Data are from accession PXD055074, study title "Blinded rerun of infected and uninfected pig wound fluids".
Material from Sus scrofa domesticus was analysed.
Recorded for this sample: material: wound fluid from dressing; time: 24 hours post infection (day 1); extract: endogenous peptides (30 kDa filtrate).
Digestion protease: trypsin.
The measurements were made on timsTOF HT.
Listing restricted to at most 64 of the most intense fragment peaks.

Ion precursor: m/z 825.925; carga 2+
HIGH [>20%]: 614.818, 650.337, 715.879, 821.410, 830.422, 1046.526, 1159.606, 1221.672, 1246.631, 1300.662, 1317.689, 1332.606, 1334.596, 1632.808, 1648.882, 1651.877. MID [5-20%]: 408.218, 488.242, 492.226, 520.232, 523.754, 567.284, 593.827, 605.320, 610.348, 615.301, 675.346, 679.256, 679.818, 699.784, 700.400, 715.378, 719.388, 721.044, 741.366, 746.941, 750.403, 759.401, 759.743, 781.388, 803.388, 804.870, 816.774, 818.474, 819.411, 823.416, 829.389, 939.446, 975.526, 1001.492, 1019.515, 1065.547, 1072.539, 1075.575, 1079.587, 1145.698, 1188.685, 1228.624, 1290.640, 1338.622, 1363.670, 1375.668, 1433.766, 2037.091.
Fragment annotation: {"492.226": "y5", "605.320": "y6", "830.422": "y9", "821.410": "b8", "488.242": "b10++", "1046.526": "b11", "1159.606": "b12", "1246.631": "b13", "1317.689": "b14", "715.879": "b15++", "759.401": "b16++", "781.388": "y16-H2O++", "1228.624": "b13-H2O", "614.818": "b13-H2O++", "650.337": "b14-H2O++", "750.403": "b16-H2O++"}
Best hit: AVGHLDDLPGALSALSD
Reliability: 99%
Mods: none
Molecular formula: C71H115N19O26
Explained intensity: 43%
Precursor neutral mass: 1649.835 Da
Order not fixed by the main ion series: A1-L8, P9-G10